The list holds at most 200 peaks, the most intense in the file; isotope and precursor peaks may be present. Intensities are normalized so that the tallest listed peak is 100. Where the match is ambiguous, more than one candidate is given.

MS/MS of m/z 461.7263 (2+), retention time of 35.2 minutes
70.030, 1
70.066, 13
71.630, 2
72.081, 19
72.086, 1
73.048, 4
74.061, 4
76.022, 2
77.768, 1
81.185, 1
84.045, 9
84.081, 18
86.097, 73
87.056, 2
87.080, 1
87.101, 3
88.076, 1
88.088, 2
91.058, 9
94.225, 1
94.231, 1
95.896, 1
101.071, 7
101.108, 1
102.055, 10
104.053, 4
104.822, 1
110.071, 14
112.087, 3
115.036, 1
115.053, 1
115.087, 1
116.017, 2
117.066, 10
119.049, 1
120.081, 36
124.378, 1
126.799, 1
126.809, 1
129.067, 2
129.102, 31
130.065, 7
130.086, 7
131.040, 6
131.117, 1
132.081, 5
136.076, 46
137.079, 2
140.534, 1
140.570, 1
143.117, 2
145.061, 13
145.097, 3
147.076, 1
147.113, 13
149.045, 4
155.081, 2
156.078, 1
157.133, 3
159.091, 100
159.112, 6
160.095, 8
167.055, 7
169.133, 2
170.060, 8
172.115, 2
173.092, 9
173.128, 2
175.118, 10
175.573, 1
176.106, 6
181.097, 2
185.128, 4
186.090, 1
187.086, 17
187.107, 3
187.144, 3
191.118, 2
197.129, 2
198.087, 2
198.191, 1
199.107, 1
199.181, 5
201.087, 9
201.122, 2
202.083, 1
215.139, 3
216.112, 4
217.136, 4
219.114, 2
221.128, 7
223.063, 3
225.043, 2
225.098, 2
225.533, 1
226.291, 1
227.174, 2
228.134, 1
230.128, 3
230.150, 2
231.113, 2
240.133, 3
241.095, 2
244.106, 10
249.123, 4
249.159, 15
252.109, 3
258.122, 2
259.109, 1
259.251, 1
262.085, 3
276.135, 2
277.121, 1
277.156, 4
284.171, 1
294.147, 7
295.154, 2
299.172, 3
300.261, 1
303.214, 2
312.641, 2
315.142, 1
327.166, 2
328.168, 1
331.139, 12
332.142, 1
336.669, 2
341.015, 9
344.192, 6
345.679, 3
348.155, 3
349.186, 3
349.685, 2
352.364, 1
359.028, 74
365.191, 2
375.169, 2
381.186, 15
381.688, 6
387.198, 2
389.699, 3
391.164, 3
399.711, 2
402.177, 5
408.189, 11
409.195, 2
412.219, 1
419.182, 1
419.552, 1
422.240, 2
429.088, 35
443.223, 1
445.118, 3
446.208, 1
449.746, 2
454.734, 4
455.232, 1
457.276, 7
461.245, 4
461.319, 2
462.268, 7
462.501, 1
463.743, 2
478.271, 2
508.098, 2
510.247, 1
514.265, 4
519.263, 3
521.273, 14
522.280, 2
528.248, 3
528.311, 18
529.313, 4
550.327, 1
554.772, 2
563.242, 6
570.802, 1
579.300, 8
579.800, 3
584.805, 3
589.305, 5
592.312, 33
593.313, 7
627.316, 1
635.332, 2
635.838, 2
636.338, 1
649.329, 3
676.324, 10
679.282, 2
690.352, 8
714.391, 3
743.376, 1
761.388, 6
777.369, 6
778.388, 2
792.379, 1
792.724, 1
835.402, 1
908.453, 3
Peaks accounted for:
mz,ion
84.081,imm(K-NH3)
86.097,imm(L/I)
87.056,imm(N)
87.101,imm(L/I) 13C
101.108,imm(K)
104.053,imm(M)
117.066,a2
129.102,y1-H2O
130.086,y1-NH3
145.061,b2
147.113,y1
159.091,imm(W)
160.095,imm(W) 13C
230.150,y2-CH4SO
276.135,y2-H2O
277.121,y2-NH3
294.147,y2
295.154,y2 13C
299.172,internal-ALN
315.142,internal-GWA
331.139,b3
332.142,b3 13C
344.192,y3-CH4SO
375.169,internal-LNM[Oxidation]
381.186,y6-NH3²⁺
381.688,y6-NH3²⁺ 13C
389.699,y6²⁺
391.164,y3-NH3
402.177,b4
408.189,y3
409.195,y3 13C
446.208,internal-ALNM[Oxidation]
457.276,y4-CH4SO
521.273,y4
522.280,y4 13C
528.311,y5-CH4SO
529.313,y5-CH4SO 13C
592.312,y5
593.313,y5 13C
714.391,y6-CH4SO
778.388,y6
Call: SGWALNM[Oxidation]K 99%
Mods: oxidation on M7 | Chemical formula: C40H63N11O12S | Monoisotopic mass: 921.4378 Da | Bond coverage: 6 of 7 | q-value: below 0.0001 | Protein: Tyrosine-protein kinase CSK (CSK, P41240) | Location: 186-193 | Taxon: Homo sapiens | Precursor neutral mass: 921.438 Da | Order not shown by the fragments: S1-G2
Probable second peptide in the scan: YLAEFATGNDRK, charge 3, m/z 462.23; its peaks: b2 277.156, y2 303.214, y5 589.305, y6 690.352, y7 761.388, y8 908.453

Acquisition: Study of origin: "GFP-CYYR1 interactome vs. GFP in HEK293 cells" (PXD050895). organism=Homo sapiens. Conditions of this sample: strain: HEK293; material: cell lysate; extract: GFP-Trap affinity pull-down. Protein digestion was performed with trypsin. Which instrument and fragmentation? Q Exactive HF-X and HCD.